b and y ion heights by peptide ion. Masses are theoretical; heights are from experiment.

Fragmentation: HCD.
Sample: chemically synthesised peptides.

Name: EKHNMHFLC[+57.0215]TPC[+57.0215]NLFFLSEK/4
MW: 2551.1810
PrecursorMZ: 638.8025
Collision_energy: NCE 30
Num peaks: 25
147.1128 8 y1
258.1448 7 b2
276.1554 6 y2
312.1736 2 y5++
363.1874 36 y3
385.7078 5 y6++
462.7109 2 b7++
476.2715 26 y4
519.2529 10 b8++
594.9340 6 b14+++
599.2682 12 b9++
623.3399 69 y5
638.3077 2 y15+++
649.7921 66 b10++
698.3185 5 b11++
770.4083 100 y6
777.3461 5 b6
778.3338 19 b12++
835.3552 43 b13++
891.8973 12 b14++
924.4145 2 b7
997.5353 16 y8
1037.4985 2 b8
1197.5292 2 b9
1298.5769 5 b10

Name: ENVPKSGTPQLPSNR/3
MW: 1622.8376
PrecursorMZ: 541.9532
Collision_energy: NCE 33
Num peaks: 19
175.1190 4 y1
237.1270 17 y4++
244.0928 22 b2
289.1619 1 y2
343.1612 4 b3
376.1939 9 y3
406.2247 9 y7++
473.2467 100 y4
568.3090 3 b5
586.3307 25 y5
592.8228 2 y11++
641.3491 9 y12++
690.8834 1 y13++
714.3893 7 y6
811.4421 10 y7
813.4101 5 b8
969.5112 1 y9
1038.5215 4 b10
1056.5432 5 y10

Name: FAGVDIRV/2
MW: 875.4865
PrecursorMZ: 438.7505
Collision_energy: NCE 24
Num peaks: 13
118.0863 1 y1
219.1128 38 b2
274.1874 1 y2
276.1343 9 b3
365.2163 3 y7++
375.2027 3 b4
380.2110 1 b7++
387.2714 16 y3
490.2296 2 b5
502.2984 22 y4
601.3668 6 y5
658.3882 100 y6
729.4254 29 y7

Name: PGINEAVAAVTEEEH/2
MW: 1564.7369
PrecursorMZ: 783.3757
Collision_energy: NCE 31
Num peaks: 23
155.0815 5 b2
156.0768 100 y1
268.1656 5 b3
285.1194 25 y2
382.2085 8 b4
414.1619 16 y3
511.2511 14 b5
543.2045 12 y4
582.2882 7 b6
644.2522 40 y5
681.3566 13 b7
743.3206 26 y6
752.3937 8 b8
814.3577 38 y7
823.4308 7 b9
885.3948 65 y8
922.4993 9 b10
984.4633 35 y9
1055.5004 30 y10
1184.5430 8 y11
1281.6321 2 b13
1298.5859 6 y12
1410.6747 5 b14

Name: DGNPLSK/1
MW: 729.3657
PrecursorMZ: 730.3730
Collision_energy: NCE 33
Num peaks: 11
147.1128 5 y1
173.0557 5 b2
234.1448 39 y2
287.0986 67 b3
347.2289 7 y3
384.1514 47 b4
444.2816 100 y4
497.2354 12 b5
558.3246 5 y5
584.2675 7 b6
615.3461 18 y6

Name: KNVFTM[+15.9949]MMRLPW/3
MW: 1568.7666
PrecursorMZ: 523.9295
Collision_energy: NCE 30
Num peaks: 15
205.0972 63 y1
243.1452 4 b2
302.1499 100 y2
342.2136 12 b3
369.1862 10 b6++
415.2340 7 y3
489.2820 14 b4
571.3351 38 y4
578.2772 75 b9++
590.3297 16 b5
634.8193 48 b10++
702.3755 72 y5
737.3651 16 b6
833.4161 72 y6
980.4515 5 y7

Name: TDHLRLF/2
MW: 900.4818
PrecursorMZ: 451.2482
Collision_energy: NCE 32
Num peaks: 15
166.0863 9 y1
217.0819 8 b2
279.1703 4 y2
312.1666 19 b5++
343.2108 100 y5++
354.1408 14 b3
368.7086 12 b6++
400.7243 26 y6++
435.2714 26 y3
467.2249 2 b4
548.3555 84 y4
623.3260 6 b5
685.4144 46 y5
736.4100 1 b6
800.4413 9 y6

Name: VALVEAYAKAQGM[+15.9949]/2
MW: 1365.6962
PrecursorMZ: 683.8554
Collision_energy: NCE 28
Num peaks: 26
166.0532 12 y1
171.1128 39 b2
223.0747 30 y2
284.1969 100 b3
351.1333 5 y3
383.2653 22 b4
422.1704 10 y4
492.7264 2 y9++
512.3079 9 b5
542.2606 4 y10++
550.2654 23 y5
583.3450 10 b6
598.8026 3 y11++
621.3025 38 y6
634.3212 5 y12++
746.4083 4 b7
784.3658 49 y7
817.4454 3 b8
855.4029 50 y8
984.4455 71 y9
1016.5775 4 b10
1083.5139 26 y10
1144.6361 8 b11
1196.5980 5 y11
1201.6576 2 b12
1267.6351 1 y12

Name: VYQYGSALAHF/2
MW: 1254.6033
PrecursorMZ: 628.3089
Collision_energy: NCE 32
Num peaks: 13
166.0863 38 y1
263.1390 43 b2
303.1452 100 y2
374.1823 42 y3
391.1976 34 b3
487.2664 20 y4
558.3035 18 y5
611.2824 4 b5
645.3355 13 y6
702.3569 60 y7
865.4203 69 y8
993.4789 11 y9
1156.5422 6 y10

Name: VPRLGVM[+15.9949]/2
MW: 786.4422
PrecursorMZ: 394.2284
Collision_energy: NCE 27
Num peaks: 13
166.0532 46 y1
197.1284 2 b2
262.1712 1 b5++
265.1216 4 y2
322.1431 1 y3
344.6942 61 y6++
353.2296 4 b3
435.2272 3 y4
466.3136 2 b4
523.3351 34 b5
591.3283 15 y5
622.4035 36 b6
688.3810 100 y6